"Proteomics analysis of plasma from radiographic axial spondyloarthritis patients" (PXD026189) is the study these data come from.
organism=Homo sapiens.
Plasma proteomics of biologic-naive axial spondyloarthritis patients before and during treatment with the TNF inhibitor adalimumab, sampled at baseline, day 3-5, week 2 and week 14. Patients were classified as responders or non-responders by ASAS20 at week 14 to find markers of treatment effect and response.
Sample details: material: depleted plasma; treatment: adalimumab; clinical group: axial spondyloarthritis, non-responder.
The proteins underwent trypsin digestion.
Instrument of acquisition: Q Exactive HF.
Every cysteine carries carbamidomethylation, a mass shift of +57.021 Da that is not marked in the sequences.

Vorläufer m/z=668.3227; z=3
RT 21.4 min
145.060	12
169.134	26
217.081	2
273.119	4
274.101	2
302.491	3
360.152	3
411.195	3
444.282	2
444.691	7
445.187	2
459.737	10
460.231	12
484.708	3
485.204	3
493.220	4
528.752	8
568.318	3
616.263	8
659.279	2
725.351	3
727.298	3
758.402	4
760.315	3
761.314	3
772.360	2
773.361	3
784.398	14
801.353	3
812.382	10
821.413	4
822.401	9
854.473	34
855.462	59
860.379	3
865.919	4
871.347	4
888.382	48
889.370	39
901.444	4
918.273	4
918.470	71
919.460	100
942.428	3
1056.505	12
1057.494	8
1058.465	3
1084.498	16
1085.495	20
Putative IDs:
* SGQSEDRQPVPGQ[+0.9840]QM[+15.9949]TLK 35%
* SGQSEDRQPVPGQQ[+0.9840]M[+15.9949]TLK 35%
* SGQSEDRQ[+0.9840]PVPGQQM[+15.9949]TLK 5%
These differ only in where the modification sits.
Measured neutral mass: 2001.946 Da
Explained peaks under the best match: 145.06 is b2 | 273.12 is b3 | 360.15 is b4 | 444.28 is y4-CH4SO | 444.69 is b8(2+) | 460.23 is y8(2+) | 484.71 is b9-NH3(2+) | 493.22 is b9(2+) | 758.40 is y7-CH4SO | 760.32 is b7 | 822.40 is y7 | 855.46 is y8-CH4SO | 860.38 is a8 | 865.92 is y15(2+) | 871.35 is b8-NH3 | 888.38 is b8 | 901.44 is y8-H2O | 919.46 is y8 | 1056.51 is a10 | 1084.50 is b10 | 1085.50 is b10+i